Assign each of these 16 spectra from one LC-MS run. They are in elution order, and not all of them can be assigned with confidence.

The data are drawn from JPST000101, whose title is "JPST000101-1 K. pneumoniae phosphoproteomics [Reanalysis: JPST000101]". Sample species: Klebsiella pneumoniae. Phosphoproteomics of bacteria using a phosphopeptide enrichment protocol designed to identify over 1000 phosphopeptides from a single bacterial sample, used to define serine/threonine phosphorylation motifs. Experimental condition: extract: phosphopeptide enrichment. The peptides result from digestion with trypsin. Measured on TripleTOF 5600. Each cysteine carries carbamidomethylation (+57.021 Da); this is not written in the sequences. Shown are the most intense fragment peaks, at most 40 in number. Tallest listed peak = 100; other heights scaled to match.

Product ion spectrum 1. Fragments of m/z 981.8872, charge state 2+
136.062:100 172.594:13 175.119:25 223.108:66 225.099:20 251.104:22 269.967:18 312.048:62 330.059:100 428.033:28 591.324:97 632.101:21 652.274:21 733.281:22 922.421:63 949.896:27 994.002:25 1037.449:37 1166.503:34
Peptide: SYEESHEDESDSVFM[+15.9949]R, 60%
Precursor neutral mass: 1961.760 Da
Peak annotations:
y1+	175.119
a2+	223.108
b2+	251.104
y5-CH4SO+	591.324
b6+	733.281
y8-CH4SO+	922.421
y9-CH4SO+	1037.449
y10-CH4SO+	1166.503

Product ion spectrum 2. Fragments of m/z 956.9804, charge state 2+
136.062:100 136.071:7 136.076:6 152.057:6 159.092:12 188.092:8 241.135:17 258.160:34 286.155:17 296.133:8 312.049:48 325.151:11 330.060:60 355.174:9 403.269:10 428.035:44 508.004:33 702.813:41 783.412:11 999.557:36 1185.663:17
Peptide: WVSASVSVGS[+79.9663]QKVDAGKK, 60%
Precursor neutral mass: 1911.946 Da
Peak annotations:
imm W	159.092
a2+	258.160
b2+	286.155
b3-H2O+	355.174
y4+	403.269
y10-H3PO4+	999.557
y12-H3PO4+	1185.663

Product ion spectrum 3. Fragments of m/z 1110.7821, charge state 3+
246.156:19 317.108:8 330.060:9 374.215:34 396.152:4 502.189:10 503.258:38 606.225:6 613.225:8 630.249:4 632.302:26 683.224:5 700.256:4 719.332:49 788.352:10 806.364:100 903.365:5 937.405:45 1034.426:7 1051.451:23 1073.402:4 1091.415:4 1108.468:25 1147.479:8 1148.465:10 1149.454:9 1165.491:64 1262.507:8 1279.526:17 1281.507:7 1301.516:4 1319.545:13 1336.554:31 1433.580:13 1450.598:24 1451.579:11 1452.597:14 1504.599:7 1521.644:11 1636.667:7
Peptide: NASNDQSGEGMLGAGTGM[+15.9949]DANGNGGNMSSEEQAR, 80%; alternatively NASNDQSGEGM[+15.9949]LGAGTGMDANGNGGNMSSEEQAR, 20%
Taxon: Klebsiella pneumoniae; Precursor neutral mass: 3329.324 Da
Peak annotations (best match):
y2+	246.156
SND internal	317.108
y3+	374.215
b5+	502.189
y4+	503.258
b6-NH3+	613.225
b6+	630.249
y5+	632.302
b7-NH3+	700.256
y6+	719.332
y7-H2O+	788.352
y7+	806.364
y8+	937.405
y9-NH3+	1034.426
y9+	1051.451
b11-H2O+	1073.402
b11+	1091.415
y10+	1108.468
y11-H2O+	1147.479
y11-NH3+	1148.465
y11+	1165.491
y12-NH3+	1262.507
y12+	1279.526
y13+	1336.554
y14-NH3+	1433.580
y14+	1450.598
y15-NH3+	1504.599
y15+	1521.644
y16+	1636.667

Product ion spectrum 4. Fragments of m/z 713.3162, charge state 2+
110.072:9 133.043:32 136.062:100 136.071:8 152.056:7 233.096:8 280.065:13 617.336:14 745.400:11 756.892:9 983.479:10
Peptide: EMCPYQSLNQR, 60%
Precursor neutral mass: 1424.618 Da
Peak annotations:
imm C(cam)	133.043
a2+	233.096
y5+	617.336
y6+	745.400

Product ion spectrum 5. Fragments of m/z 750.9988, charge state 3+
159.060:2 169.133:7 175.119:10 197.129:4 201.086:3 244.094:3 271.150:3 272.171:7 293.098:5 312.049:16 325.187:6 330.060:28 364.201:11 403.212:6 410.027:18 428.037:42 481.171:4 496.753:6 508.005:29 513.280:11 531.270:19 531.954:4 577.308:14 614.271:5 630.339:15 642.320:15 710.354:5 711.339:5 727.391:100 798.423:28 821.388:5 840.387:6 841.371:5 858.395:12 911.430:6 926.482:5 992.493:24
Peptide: NRLEESEAS[+79.9663]NDQAPVQMPR, 60%; alternatively NRLEES[+79.9663]EASNDQAPVQMPR, 35%
Precursor neutral mass: 2249.975 Da
Peak annotations (best match):
PV-CO internal	169.133
y1+	175.119
PV internal	197.129
EA internal	201.086
DQ internal	244.094
b2+	271.150
y2+	272.171
PVQ internal	325.187
y6++	364.201
y3+	403.212
b4+	513.280
y4+	531.270
b11-H3PO4++	614.271
y5+	630.339
b5+	642.320
b6-H2O+	711.339
y6+	727.391
y7+	798.423
b7-H2O+	840.387
b7-NH3+	841.371
b7+	858.395
y8+	926.482

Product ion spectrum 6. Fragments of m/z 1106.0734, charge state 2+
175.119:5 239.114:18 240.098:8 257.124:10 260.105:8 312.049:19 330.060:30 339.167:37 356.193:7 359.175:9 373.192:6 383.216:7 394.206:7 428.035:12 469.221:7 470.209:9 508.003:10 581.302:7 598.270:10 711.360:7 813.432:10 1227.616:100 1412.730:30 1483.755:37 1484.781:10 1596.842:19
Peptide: QQVMQIAGKPSTEVTMVHAR, 90%
Chemical formula: C93H159N29O29S2; Intensity explained: 77%; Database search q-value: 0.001; Precursor neutral mass: 2210.132 Da; Residues the ladder does not order: M4-Q5, G8-K9, P10-E13, V14-V17, H18-A19
Peak annotations:
y1+	175.119
b2-H2O+	239.114
b2-NH3+	240.098
b2+	257.124
MQ internal	260.105
b3-NH3+	339.167
b3+	356.193
QVM internal	359.175
MQI internal	373.192
y3+	383.216
b4-H2O+	469.221
b4-NH3+	470.209
b5-NH3+	598.270
y7+	813.432
y11+	1227.616
y13+	1412.730
y14+	1483.755
y15+	1596.842

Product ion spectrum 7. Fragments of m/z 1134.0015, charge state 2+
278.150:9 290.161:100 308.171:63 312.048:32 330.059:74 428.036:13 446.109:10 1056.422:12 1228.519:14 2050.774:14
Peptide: GIHPNYDEITATCSCGNVMK, 60%
Precursor neutral mass: 2265.988 Da
Peak annotations:
y2+	278.150
b3-H2O+	290.161
b3+	308.171
y9+	1056.422
y11+	1228.519

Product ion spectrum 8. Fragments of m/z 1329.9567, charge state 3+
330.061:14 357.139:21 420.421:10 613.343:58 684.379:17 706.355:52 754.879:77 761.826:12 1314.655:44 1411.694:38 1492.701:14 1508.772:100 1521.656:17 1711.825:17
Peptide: GSDPIPGAEQYGRPQASAQPQYT[+79.9663]PPPQQNYAPQAAAR, 25%; alternatively GSDPIPGAEQYGRPQAS[+79.9663]AQPQYTPPPQQNYAPQAAAR, 25%
Precursor neutral mass: 3986.848 Da
Peak annotations (best match):
b4+	357.139
y6+	613.343
y7+	684.379
y13++	706.355
y14++	754.879
y12+	1314.655
y13+	1411.694
y14+	1508.772
b17+	1711.825

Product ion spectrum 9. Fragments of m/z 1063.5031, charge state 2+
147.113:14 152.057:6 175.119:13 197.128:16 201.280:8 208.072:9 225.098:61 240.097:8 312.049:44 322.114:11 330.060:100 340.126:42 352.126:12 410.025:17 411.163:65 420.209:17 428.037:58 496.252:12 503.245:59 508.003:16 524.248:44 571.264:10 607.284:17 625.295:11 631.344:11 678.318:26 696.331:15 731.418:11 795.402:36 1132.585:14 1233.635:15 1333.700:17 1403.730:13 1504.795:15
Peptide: SHDALTAVTSLSVDKT[+79.9663]SGEK, 65%; alternatively SHDALTAVTSLSVDKTS[+79.9663]GEK, 15%; alternatively SHDALTAVTSLS[+79.9663]VDKTSGEK, 10%; alternatively SHDALTAVTS[+79.9663]LSVDKTSGEK, 5%
Taxon: Klebsiella pneumoniae; Precursor neutral mass: 2124.992 Da
Peak annotations (best match):
y1+	147.113
b2+	225.098
b3-H2O+	322.114
b3+	340.126
b4+	411.163
y4+	420.209
a5+	496.252
y5-H3PO4+	503.245
b5+	524.248
b6-H2O+	607.284
b6+	625.295
y6-H3PO4+	631.344
b7-H2O+	678.318
b7+	696.331
b8+	795.402
y11-H3PO4+	1132.585
y12-H3PO4+	1233.635
y14-H3PO4+	1403.730
y15-H3PO4+	1504.795

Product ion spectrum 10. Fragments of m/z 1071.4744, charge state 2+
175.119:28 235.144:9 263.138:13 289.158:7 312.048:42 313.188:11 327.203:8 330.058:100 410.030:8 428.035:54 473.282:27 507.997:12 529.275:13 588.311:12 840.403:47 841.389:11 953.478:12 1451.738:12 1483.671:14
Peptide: VYLNADS[+79.9663]CSVIHDDALNR, 45%; alternatively VYLNADSCS[+79.9663]VIHDDALNR, 40%
Precursor neutral mass: 2140.934 Da
Peak annotations (best match):
y1+	175.119
a2+	235.144
b2+	263.138
y2+	289.158
y4+	473.282
y5+	588.311
y7+	840.403
y8+	953.478
y13-H3PO4+	1483.671

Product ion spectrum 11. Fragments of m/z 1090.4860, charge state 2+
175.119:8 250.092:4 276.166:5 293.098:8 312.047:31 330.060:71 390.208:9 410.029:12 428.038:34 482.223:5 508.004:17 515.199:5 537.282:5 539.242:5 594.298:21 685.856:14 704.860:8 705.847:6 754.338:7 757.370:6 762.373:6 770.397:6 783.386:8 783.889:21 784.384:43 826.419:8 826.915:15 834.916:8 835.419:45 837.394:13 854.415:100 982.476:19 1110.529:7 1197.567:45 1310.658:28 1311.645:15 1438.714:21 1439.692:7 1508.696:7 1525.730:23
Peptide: GTVS[+79.9663]TESGALSQQPYGFNTR, 55%; alternatively GTVST[+79.9663]ESGALSQQPYGFNTR, 25%; alternatively GT[+79.9663]VSTESGALSQQPYGFNTR, 15%
Precursor neutral mass: 2178.957 Da
Peak annotations (best match):
y1+	175.119
y2+	276.166
y3+	390.208
y4+	537.282
y5+	594.298
y6+	757.370
y7-NH3+	837.394
y7+	854.415
y8+	982.476
y9+	1110.529
y10+	1197.567
y11+	1310.658
y13+	1438.714
y14-NH3+	1508.696
y14+	1525.730

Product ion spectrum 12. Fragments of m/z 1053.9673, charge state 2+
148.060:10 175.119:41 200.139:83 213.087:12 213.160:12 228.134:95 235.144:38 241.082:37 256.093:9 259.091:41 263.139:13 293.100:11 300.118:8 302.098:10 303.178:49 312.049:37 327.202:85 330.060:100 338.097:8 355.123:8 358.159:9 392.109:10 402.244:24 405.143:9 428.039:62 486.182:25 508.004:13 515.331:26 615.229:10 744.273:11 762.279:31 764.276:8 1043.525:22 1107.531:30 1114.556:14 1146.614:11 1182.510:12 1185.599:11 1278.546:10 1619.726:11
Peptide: NIVLCCAAGM[+15.9949]STS[+79.9663]MLVQR, 50%; alternatively NIVLCCAAGMS[+79.9663]TSM[+15.9949]LVQR, 20%; alternatively NIVLCCAAGMSTS[+79.9663]M[+15.9949]LVQR, 10%; alternatively NIVLCCAAGMST[+79.9663]SM[+15.9949]LVQR, 10%
Precursor neutral mass: 2105.920 Da
Peak annotations (best match):
y1+	175.119
a2+	200.139
IV internal	213.160
b2+	228.134
y2+	303.178
b3+	327.202
y3+	402.244
y4+	515.331
y10-H3PO4+	1107.531

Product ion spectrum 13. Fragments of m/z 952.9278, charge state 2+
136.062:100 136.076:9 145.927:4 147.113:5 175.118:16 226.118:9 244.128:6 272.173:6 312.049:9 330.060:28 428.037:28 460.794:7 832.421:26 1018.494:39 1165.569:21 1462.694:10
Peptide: TDKDS[+79.9663]LFWGEQTIER, 80%; alternatively T[+79.9663]DKDSLFWGEQTIER, 10%
Precursor neutral mass: 1903.841 Da
Peak annotations (best match):
y1+	175.118
y7+	832.421
y8+	1018.494
y9+	1165.569
y12-H3PO4+	1462.694

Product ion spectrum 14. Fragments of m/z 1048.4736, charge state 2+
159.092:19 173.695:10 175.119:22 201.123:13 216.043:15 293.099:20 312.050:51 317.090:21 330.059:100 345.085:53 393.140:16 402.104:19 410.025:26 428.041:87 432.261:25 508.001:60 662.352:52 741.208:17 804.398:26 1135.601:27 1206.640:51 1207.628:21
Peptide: TY[+79.9663]GCGSAIASSSLVTEWVK, 85%
Chemical formula: C88H139N22O33PS; Intensity explained: 38%; Precursor neutral mass: 2094.933 Da; Residues the ladder does not order: T1-Y2, C4-I8, S10-V14, T15-E16, W17-K19
Peak annotations:
imm W	159.092
imm Y(ph)	216.043
a2+	317.090
b2+	345.085
b3+	402.104
y3+	432.261
y5+	662.352
y10+	1135.601
y11+	1206.640

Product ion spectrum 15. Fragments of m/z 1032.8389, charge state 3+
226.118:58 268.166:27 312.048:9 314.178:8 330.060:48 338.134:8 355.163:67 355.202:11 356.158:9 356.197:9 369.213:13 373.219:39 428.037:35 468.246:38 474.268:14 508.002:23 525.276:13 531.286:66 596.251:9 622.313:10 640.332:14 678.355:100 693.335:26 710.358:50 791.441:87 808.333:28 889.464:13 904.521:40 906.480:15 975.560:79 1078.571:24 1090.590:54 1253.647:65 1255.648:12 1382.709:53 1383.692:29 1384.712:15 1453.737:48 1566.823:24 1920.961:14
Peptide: AGGKT[+79.9663]QNAPVATPQELAEYDAIIFGTPTR, 99%
Chemical formula: C133H211N36O47P; Intensity explained: 80%; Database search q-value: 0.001; Precursor neutral mass: 3095.495 Da; Residues the ladder does not order: A1-K4, T5-A8, P9-T12, P13-E15, P27-R29
Peak annotations:
PQ internal	226.118
APV internal	268.166
b4+	314.178
PQE internal	355.163
y3-H2O+	355.202
y3-NH3+	356.197
PVAT internal	369.213
y3+	373.219
PQEL internal	468.246
y4+	474.268
b6-H3PO4+	525.276
y5+	531.286
y6+	678.355
b8-H3PO4+	710.358
y7+	791.441
b8+	808.333
y8+	904.521
b10-H3PO4+	906.480
y9+	975.560
b12-H3PO4+	1078.571
y10+	1090.590
y11+	1253.647
y12+	1382.709
y13+	1453.737
y14+	1566.823
y17+	1920.961

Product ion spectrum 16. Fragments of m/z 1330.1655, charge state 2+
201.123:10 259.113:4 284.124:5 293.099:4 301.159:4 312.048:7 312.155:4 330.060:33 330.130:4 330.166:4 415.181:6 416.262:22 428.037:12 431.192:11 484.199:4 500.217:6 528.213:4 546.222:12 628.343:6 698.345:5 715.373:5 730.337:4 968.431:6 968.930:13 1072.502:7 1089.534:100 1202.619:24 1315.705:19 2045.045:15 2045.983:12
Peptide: AIDDVTPGEFDALLLPGGYSPDQLR, 90%
Chemical formula: C119H183N29O40; Intensity explained: 67%; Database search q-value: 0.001; Precursor neutral mass: 2658.316 Da; Residues the ladder does not order: A1-D4, V5-T6, P7-L13, P16-Y19, P21-D22, Q23-R25
Peak annotations:
VT internal	201.123
PGE internal	284.124
DDV internal	330.130
b4+	415.181
y3+	416.262
PGEF internal	431.192
PGEFD internal	546.222
y5+	628.343
y6-NH3+	698.345
y6+	715.373
y10-NH3+	1072.502
y10+	1089.534
y11+	1202.619
y12+	1315.705
y19+	2045.045